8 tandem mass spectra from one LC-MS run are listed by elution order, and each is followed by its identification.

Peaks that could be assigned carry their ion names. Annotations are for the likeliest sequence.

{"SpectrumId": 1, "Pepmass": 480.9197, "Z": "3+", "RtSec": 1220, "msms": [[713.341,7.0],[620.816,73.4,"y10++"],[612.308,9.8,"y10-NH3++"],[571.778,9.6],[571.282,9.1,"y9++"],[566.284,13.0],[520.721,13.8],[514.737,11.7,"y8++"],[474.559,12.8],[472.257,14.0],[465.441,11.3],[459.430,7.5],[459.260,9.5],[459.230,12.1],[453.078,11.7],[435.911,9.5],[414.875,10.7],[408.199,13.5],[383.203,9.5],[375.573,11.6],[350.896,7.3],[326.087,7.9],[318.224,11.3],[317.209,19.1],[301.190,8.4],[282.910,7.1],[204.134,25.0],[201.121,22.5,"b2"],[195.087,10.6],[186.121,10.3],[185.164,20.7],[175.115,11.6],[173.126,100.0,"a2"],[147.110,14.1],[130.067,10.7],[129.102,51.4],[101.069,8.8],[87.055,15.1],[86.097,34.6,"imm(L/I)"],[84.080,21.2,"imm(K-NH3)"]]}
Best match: SIVLTHDEDQKR, probability 90%
Formula: C60H101N19O22; From protein: Peptide methionine sulfoxide reductase MsrA (msrA, I3RAV4); Residues the ladder does not order: S1-I2, T5-R12

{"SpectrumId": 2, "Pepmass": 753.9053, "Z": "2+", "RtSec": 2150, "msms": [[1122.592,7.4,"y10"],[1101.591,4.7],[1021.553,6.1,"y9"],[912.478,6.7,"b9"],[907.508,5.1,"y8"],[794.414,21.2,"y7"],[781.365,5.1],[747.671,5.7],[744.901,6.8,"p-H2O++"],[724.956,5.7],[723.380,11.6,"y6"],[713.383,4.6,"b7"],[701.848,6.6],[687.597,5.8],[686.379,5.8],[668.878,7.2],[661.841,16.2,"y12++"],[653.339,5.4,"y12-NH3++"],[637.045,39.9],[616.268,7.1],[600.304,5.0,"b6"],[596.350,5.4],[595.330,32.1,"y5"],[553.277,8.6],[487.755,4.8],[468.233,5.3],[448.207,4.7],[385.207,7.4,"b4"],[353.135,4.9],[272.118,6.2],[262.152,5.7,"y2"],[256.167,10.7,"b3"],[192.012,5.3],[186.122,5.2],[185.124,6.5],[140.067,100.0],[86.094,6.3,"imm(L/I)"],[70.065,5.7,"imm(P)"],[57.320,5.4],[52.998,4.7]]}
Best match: IAAETNLAQPHVSR, probability 99%
Formula: C64H107N21O21; From protein: Transcriptional regulator (HFX_1482, I3R4N0); Residues the ladder does not order: I1-A2, P10-V12, S13-R14

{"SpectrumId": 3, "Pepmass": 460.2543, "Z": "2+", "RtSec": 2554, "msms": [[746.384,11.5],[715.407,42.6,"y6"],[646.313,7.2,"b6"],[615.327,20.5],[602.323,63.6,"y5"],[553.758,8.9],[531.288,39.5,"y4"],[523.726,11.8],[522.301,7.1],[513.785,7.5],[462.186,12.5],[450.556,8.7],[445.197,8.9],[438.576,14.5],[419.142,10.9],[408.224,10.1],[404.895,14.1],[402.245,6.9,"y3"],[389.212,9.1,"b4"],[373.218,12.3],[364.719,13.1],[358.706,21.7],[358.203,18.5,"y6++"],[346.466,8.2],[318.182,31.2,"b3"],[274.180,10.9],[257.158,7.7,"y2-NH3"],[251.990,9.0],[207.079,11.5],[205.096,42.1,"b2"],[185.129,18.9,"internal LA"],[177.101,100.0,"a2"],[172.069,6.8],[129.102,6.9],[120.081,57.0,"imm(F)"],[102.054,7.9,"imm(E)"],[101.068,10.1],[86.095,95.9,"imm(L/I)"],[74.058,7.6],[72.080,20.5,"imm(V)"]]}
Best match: GFLAEQVR, probability 99%
Formula: C41H66N12O12; From protein: CPBP family intramembrane metalloprotease (BM92_11200, M0IWD5); Residues the ladder does not order: G1-F2, V7-R8

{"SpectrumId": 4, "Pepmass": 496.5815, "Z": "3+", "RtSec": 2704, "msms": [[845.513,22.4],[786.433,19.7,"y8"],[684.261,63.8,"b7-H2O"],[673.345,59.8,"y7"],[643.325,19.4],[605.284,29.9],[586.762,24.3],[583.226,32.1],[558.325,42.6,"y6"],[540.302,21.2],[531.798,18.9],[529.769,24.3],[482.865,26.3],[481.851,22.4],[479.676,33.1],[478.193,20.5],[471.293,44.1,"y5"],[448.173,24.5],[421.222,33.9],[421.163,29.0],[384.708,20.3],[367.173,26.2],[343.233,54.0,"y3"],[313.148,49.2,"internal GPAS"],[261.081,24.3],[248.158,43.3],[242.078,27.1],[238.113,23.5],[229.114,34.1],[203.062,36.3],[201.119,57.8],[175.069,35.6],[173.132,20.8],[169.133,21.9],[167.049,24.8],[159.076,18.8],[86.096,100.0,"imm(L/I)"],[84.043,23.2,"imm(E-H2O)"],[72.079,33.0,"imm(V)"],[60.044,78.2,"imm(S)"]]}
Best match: MEEGPASLDSGAPVK, probability 90%
Formula: C62H102N16O24S; From protein: Halocyanin (petE, I3R2S6); Residues the ladder does not order: M1-S7, G11-A12, P13-K15

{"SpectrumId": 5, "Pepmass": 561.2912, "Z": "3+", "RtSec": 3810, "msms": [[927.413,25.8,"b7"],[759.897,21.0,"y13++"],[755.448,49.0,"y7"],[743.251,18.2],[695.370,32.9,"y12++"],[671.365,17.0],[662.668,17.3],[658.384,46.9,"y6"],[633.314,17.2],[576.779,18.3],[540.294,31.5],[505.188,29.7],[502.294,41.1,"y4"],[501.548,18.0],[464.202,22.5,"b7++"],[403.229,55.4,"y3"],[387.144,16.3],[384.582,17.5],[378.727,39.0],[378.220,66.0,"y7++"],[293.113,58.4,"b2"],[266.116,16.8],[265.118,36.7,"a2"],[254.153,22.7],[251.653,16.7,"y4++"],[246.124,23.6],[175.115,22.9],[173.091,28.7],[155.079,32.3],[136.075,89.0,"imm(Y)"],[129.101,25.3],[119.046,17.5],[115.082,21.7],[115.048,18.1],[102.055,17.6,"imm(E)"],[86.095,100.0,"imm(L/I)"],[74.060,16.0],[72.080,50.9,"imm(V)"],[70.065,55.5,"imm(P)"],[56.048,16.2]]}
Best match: YEYDKDIPGVVLDR, probability 90%
Formula: C76H116N18O25; From protein: Inorganic pyrophosphatase (ppa, I3R2F0); Residues the ladder does not order: Y3-I7, G9-V10, L12-R14

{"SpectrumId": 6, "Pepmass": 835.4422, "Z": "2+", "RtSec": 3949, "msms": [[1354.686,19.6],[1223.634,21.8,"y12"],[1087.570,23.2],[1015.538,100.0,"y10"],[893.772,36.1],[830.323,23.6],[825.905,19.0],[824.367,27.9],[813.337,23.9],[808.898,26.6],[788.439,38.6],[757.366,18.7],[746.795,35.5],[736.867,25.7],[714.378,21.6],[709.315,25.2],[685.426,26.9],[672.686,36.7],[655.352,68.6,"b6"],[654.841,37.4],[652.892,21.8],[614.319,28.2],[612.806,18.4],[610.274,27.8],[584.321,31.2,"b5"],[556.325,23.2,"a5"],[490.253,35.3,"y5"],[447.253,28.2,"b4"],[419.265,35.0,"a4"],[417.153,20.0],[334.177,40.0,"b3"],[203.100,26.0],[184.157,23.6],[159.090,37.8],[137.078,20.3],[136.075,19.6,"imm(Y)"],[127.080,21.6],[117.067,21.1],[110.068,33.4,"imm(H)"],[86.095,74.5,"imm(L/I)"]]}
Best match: LGYLHAPSDLISQAGK, probability 90%
Formula: C75H120N20O23; From protein: Aminotransferase (avtA, I3R379); Residues the ladder does not order: L1-Y3, P7-I11, S12-K16

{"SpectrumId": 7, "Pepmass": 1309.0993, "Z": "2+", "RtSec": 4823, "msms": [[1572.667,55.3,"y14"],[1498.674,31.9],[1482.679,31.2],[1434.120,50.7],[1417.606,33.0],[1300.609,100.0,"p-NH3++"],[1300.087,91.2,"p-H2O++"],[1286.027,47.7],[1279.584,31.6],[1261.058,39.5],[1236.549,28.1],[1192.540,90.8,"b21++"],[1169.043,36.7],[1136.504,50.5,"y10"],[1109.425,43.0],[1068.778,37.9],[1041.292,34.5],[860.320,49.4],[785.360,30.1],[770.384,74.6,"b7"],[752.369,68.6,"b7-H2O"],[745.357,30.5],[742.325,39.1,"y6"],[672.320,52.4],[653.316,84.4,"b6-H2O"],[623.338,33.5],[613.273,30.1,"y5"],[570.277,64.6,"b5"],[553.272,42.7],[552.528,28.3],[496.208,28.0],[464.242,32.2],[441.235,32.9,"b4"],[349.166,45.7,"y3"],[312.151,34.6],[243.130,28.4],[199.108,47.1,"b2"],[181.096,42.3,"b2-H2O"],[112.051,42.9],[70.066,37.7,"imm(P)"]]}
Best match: PTELETVQFSFSDVTGHEYTDSK, probability 90%
Formula: C115H169N27O43; From protein: Uncharacterized protein (HFX_5226, I3R9Z8); Residues the ladder does not order: P1-T2, E3-L4, T6-V7, Q8-F9, S10-D13, V14-H17, Y19-T20, S22-K23

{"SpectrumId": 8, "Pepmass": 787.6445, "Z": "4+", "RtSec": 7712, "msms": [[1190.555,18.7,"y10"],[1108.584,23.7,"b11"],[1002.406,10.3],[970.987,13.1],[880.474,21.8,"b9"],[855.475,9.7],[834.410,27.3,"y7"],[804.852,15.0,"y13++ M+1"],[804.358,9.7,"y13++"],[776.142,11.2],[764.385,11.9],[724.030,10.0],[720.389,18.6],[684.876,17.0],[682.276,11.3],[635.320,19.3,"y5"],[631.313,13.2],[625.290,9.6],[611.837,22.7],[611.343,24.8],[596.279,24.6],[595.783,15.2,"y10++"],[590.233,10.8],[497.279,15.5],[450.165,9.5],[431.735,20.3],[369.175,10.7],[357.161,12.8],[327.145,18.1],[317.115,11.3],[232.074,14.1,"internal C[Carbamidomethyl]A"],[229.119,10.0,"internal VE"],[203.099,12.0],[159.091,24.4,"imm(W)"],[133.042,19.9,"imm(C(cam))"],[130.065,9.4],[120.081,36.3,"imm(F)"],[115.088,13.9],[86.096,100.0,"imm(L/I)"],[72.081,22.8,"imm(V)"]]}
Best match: VPVEGTPTVLDLFATWC[Carbamidomethyl]APC[Carbamidomethyl]VAQMESLR, probability 90%
Formula: C139H219N35O42S3; From protein: Thioredoxin (trxA, I3R404); Residues the ladder does not order: V1-V9, L10-D11, L12-T15, W16-A18, P19-V21, A22-Q23, M24-R28

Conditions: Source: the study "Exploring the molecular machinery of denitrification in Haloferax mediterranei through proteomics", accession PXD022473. Origin (species): Haloferax mediterranei ATCC 33500. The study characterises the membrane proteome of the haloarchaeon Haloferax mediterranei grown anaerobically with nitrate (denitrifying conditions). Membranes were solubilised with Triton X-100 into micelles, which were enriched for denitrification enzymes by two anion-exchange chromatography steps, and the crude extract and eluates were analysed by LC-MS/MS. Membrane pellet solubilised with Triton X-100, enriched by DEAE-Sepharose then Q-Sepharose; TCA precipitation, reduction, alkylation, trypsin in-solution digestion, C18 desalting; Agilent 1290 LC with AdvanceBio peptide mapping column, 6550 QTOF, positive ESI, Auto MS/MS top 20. The sample: strain: R-4 (ATCC 33500); material: membrane fraction (detergent micelles); genotype: wild type; treatment: anaerobic with 50 mM nitrate (denitrifying); time: 6 days anaerobic incubation; medium: 20% salt water with 0.5% yeast extract; extract: Triton X-100 solubilised membrane proteins; method: reversed-phase peptide LC, positive ESI QTOF, Auto MS/MS. The protease here was trypsin. Fragmentation was carried out by CID.